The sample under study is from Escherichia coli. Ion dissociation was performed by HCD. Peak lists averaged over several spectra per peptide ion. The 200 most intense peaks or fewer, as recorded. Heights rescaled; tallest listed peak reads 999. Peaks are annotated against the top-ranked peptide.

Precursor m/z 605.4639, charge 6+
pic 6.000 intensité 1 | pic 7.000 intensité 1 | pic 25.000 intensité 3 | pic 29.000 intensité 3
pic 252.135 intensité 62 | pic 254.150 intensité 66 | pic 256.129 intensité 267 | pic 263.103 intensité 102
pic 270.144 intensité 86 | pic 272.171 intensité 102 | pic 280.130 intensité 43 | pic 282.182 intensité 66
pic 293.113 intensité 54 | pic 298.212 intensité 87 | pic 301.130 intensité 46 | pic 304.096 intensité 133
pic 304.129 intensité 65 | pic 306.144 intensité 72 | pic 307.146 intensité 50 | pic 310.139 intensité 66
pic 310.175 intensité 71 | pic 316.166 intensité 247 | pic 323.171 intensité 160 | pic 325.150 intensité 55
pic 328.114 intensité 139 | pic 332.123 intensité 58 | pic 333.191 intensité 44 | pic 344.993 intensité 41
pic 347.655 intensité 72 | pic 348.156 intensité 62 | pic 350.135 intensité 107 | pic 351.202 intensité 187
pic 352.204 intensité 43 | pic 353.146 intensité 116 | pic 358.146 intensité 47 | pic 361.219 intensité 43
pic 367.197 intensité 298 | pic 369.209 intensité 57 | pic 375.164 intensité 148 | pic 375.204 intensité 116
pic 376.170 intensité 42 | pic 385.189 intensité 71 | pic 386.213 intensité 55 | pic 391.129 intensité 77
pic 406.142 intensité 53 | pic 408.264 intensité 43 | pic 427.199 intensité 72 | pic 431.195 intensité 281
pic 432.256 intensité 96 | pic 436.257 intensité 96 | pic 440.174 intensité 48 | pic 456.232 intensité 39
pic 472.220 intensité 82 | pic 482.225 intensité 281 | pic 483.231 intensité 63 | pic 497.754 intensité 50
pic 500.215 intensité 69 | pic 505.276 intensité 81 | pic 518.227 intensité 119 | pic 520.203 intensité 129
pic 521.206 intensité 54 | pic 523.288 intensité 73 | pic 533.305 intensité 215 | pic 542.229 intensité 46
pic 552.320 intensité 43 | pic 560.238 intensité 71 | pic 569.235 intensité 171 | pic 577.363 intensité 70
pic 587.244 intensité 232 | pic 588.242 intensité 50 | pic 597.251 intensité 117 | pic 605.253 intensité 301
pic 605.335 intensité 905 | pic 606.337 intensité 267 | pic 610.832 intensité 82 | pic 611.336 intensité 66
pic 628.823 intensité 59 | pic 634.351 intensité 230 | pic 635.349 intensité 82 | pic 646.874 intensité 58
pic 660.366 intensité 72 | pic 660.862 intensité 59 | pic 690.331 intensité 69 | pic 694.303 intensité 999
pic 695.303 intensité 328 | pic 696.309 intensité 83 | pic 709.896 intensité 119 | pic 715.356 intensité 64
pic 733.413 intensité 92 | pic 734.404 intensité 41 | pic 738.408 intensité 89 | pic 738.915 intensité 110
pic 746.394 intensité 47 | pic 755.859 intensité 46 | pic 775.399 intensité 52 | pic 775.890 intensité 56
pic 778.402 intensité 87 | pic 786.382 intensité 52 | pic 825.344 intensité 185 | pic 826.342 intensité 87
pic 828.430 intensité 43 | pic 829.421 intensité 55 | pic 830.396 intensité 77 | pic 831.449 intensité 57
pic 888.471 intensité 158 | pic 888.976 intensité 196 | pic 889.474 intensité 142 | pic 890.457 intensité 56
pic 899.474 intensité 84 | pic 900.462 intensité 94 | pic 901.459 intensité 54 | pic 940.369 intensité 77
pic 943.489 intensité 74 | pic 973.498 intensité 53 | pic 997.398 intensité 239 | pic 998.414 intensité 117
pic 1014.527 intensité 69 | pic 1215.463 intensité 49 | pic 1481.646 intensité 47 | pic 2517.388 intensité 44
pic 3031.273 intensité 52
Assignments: y2 at 310.175, y3 at 367.197, y4 at 482.225, y5 at 597.251, y6 at 694.303, y6^2 at 347.655, y7 at 825.344, y8 at 940.369, y9 at 997.398, b3 at 298.212, b11^2 at 610.832, b12^2 at 660.366, b13^2 at 709.896, b14^2 at 738.408, b15^2 at 831.449, b16^2 at 888.471, b7-H2O^2 at 351.202, int PGP at 252.135, int PAL at 282.182, int GDM at 304.096, int PGPA at 323.171, int PDD at 328.114, int GWN at 358.146, int PALS at 369.209, int PGPAL at 436.257, int PGPALS at 523.288, y6^2 13C at 348.156, y4 13C at 483.231, b11^2 13C at 611.336, b12^2 13C at 660.862, y6 13C at 695.303, y6 13C2 at 696.309, b14^2 13C at 738.915, y7 13C at 826.342, b16^2 13C at 888.976, b16^2 13C2 at 889.474, y9 13C at 998.414
Match: IIAVGHQHHLNVVGWNPGPALSVSM[+15.9949]GDMPDDGYK
Confidence: high, 90%
Modified residues: oxidation on M25
Elemental formula: C160H243N45O48S2
Cleavages seen: 15 of 33
Residues whose order the peaks leave open: I1-A3, V4-N11, P17-M25, Y33-K34